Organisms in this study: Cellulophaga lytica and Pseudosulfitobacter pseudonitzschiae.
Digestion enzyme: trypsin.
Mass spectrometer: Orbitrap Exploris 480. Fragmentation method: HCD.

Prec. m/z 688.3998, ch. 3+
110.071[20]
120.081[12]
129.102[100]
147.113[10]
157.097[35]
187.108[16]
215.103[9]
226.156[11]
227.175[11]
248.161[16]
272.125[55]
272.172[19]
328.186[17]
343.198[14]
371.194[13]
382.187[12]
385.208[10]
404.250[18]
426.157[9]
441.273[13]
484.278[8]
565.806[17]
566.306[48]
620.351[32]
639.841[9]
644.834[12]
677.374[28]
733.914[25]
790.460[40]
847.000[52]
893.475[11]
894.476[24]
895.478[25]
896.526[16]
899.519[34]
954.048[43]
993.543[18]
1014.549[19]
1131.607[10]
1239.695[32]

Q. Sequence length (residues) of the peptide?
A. Number of residues: 20.

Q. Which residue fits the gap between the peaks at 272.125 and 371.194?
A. Gap 99.069: valine (V), residue mass 99.068.

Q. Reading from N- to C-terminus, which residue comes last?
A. Residue: lysine (K).

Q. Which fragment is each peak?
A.
147.11,y1 +K
248.16,y2 +T
404.25,y4 +GV
899.52,y9
1014.55,y10 +D
1239.70,y12 +PK
620.35,y12++
677.37,y13++ +N
733.91,y14++ +L
790.46,y15++ +L
847.00,y16++ +L
896.53,y17++ +V
954.05,y18++ +D
157.10,b2 +GV
272.13,b3 +D
371.19,b4 +V
484.28,b5 +L
129.10,a2
343.20,a4
187.11,internal-VD-CO
215.10,internal-VD
226.16,internal-PK
227.18,internal-LL
328.19,internal-DVL
441.27,internal-DVLL

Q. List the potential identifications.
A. GVDVLLLNPKDPDALVGVTK
Certainty: 99%
Next best: none

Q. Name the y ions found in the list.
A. y1, y2, y4, y9, y10, y12, y13, y14, y15, y16, y17 and y18.

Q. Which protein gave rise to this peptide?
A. Periplasmic binding protein/LacI transcriptional regulator (Celly_2882, F0RBP9, Cellulophaga lytica), residues 114 to 133.

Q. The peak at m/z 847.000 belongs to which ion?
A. The identity of the m/z 847.000 peak is y16++: the last 16 residues (LLLNPKDPDALVGVTK), charge 2+.

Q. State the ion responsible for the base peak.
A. The peak at m/z 129.102 belongs to a2, i.e. the first 2 residues (GV), charge 1+, minus CO.